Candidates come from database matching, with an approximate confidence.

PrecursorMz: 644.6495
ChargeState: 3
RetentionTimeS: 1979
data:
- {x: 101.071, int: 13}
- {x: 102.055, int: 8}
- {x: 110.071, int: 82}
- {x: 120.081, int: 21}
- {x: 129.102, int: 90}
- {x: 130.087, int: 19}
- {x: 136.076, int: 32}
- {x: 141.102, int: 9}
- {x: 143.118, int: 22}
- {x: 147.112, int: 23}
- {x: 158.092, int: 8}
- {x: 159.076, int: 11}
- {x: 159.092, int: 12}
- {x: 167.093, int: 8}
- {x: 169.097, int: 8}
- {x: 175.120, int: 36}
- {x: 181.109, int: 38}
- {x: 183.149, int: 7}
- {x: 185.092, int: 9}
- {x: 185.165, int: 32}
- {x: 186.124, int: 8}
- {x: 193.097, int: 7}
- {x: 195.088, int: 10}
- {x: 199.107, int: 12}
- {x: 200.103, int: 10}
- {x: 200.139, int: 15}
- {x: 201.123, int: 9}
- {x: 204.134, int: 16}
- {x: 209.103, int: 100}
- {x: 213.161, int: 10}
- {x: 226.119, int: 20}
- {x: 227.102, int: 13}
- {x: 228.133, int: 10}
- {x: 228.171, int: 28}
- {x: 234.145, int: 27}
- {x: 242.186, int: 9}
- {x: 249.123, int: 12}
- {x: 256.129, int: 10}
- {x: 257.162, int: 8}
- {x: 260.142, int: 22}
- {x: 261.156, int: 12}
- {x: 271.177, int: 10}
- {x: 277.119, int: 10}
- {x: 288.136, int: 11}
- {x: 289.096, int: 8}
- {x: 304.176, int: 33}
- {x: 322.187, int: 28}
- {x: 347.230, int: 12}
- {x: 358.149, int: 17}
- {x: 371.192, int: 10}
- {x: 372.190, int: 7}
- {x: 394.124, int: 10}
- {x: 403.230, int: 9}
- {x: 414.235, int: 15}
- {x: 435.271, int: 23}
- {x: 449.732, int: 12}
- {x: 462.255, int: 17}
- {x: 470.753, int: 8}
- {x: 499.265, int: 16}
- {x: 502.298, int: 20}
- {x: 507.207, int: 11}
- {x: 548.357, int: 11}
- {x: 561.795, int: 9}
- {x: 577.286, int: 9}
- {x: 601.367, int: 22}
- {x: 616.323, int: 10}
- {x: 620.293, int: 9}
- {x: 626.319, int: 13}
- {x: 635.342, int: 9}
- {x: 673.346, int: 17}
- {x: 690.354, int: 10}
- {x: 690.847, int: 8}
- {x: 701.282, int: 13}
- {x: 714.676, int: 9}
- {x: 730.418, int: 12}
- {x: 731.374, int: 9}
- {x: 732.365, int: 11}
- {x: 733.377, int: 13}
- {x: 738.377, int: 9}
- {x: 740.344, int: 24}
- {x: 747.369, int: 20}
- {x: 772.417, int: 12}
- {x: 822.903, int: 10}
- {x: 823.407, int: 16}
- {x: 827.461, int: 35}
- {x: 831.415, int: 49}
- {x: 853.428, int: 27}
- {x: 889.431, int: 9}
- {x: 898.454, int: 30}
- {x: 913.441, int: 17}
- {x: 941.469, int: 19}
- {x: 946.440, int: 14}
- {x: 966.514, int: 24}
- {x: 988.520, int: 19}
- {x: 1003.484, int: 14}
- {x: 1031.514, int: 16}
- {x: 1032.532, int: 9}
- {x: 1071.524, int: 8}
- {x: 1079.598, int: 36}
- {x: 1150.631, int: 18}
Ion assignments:
175.120	y1
827.461	y7
601.367	y5
502.298	y4
414.235	y7++
101.071	imm(Q)
256.129	b3-H2O
403.230	y3
185.092	b2-H2O
1071.524	y9
102.055	imm(E)
158.092	y1-NH3
Candidates:
1) TTAVC[Carbamidomethyl]QVTDEPEVVVER (0.90)
Mods: carbamidomethylation on C5 | Formula: C80H134N22O31S | Theoretical neutral mass: 1930.9306 Da | Cleavages seen: 6 of 16 | Measured neutral mass: 1930.927 Da
Probably co-isolated: HALIIYDDLSK (2+, m/z 644.35): y1 147.112, b2 209.103, y2 234.145, b3 322.187, y3 347.230, b4 435.271, y4 462.255, b5 548.357, y5 577.286, y6 740.344, y7 853.428, b8 941.469, y8 966.514, y9 1079.598, y10 1150.631

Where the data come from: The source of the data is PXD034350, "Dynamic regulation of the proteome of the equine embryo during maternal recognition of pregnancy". Species sampled: Equus caballus. Proteins were subjected to digestion with trypsin. Setup: Q Exactive HF, HCD.